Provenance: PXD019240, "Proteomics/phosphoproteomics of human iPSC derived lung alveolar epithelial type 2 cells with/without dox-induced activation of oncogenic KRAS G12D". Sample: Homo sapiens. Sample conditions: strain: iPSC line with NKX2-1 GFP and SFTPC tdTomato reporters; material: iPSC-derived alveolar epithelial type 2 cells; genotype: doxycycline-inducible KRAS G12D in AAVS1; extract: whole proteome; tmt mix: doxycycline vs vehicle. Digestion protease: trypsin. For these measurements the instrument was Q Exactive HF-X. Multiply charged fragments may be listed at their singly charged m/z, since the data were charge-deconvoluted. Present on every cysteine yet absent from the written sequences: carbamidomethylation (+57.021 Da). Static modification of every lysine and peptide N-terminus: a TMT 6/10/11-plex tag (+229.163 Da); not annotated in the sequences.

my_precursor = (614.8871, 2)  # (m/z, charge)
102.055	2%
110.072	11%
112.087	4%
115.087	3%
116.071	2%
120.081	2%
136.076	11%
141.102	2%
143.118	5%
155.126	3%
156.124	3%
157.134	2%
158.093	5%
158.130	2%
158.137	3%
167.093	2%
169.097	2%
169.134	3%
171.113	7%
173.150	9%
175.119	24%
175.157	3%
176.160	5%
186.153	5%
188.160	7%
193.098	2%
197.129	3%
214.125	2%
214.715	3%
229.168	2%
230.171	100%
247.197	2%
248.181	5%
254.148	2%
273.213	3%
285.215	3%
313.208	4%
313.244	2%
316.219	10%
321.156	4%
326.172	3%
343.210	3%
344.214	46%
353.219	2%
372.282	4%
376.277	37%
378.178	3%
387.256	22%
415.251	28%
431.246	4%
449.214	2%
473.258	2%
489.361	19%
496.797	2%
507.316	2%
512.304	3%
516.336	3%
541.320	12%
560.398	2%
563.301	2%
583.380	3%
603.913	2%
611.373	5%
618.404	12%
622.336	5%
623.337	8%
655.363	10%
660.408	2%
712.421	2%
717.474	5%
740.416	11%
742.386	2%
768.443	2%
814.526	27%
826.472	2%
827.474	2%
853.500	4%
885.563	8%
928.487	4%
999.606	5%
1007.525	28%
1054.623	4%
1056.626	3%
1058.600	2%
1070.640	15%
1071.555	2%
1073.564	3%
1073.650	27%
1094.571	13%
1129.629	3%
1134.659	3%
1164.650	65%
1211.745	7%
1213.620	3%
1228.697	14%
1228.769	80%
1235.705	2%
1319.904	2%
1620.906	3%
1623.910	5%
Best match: NAPVELK
Estimated confidence: confident
Elemental formula: C50[13C]8H99N11[15N]2O15
Explained intensity: 49%
Backbone bonds with an ion: 6 of 6
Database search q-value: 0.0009
Protein: 26S proteasome non-ATPase regulatory subunit 5 (PSMD5, Q16401)
Species: Homo sapiens
Order taken from the database: none
Peak identities: [(102.055, "immonium E"), (230.171, "cleaved tag"), (316.219, "a1"), (326.172, "internal-PVE"), (344.214, "b1"), (376.277, "y1"), (387.256, "a2"), (415.251, "b2"), (489.361, "y2"), (512.304, "b3"), (583.380, "a4"), (611.373, "b4"), (618.404, "y3"), (712.421, "a5"), (717.474, "y4"), (740.416, "b5"), (814.526, "y5"), (853.500, "b6"), (885.563, "y6"), (1228.769, "precursor")]